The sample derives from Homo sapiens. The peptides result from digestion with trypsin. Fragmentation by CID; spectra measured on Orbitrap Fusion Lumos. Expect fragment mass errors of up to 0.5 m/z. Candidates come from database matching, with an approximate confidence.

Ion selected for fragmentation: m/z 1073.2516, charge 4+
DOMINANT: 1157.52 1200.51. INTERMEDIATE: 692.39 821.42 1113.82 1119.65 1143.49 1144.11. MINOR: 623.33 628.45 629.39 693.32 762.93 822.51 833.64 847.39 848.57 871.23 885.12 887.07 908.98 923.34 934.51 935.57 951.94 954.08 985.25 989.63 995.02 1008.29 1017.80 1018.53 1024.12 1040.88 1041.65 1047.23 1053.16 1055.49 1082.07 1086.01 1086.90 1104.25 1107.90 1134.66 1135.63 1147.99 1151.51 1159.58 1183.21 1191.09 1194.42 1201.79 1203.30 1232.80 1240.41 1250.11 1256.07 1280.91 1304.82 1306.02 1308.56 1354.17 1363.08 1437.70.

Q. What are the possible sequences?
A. [TMT6plex]-TQQFFDEAELHHQQMADPDLLEESSSLLEPSEM[Oxidation]GR 0.99

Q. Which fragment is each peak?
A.
b(29)^3 1200.51
b(28)^3 1157.52
y(6) 692.39
y(7) 821.42
b(27)^3 1119.65
b(17)^2 1143.49
y(8) 934.51
y(6) 13C 693.32
y(7) 13C 822.51
y(8) 13C 935.57

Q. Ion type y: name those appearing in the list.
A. y6, y7 and y8.